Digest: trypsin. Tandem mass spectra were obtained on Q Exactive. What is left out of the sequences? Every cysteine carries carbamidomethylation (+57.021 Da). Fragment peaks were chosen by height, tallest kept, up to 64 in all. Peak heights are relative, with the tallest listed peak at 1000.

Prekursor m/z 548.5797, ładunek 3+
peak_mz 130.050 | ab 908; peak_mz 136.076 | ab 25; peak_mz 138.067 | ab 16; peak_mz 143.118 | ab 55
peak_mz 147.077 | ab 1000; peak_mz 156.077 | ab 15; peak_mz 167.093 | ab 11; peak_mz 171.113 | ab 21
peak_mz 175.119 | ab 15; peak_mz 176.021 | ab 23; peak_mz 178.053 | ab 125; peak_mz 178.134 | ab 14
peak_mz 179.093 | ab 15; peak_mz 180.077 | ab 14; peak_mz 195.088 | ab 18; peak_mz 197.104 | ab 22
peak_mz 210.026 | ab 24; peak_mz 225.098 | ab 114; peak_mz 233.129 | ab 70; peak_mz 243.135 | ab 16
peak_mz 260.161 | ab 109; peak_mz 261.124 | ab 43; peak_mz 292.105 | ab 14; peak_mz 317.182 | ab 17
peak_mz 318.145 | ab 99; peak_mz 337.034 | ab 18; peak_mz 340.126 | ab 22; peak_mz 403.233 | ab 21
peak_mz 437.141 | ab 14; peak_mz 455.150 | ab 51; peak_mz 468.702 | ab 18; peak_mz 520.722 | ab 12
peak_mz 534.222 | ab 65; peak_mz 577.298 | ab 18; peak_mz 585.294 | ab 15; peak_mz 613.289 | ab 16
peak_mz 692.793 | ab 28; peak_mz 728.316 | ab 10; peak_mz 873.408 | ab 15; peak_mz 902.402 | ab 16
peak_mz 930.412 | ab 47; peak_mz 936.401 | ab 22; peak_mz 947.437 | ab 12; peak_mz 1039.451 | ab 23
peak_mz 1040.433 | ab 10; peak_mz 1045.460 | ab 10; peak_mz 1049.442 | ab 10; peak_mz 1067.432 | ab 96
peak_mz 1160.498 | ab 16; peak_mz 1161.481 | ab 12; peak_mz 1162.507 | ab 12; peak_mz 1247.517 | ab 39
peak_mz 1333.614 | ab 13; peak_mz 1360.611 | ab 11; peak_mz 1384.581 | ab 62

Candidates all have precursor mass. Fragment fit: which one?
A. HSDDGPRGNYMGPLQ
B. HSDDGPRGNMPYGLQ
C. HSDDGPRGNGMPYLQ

B, namely HSDDGPRGNMPYGLQ. Number of matched b and y ions: 9 for A, 13 for B and 9 for C.

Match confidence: 0.99
Peaks accounted for:
130.050: y1-NH3+
136.076: imm Y
143.118: GL-CO internal
147.077: y1+
171.113: GL internal
197.104: a2+
225.098: b2+
233.129: PY-CO internal
243.135: y2-NH3+
260.161: y2+
261.124: PY internal
317.182: y3+
318.145: PYG internal
340.126: b3+
437.141: b4-H2O+
455.150: b4+
468.702: b9++
534.222: b10++
577.298: y5+
692.793: b13++
936.401: b9+
1049.442: b10-H2O+
1067.432: b10+
1384.581: b13+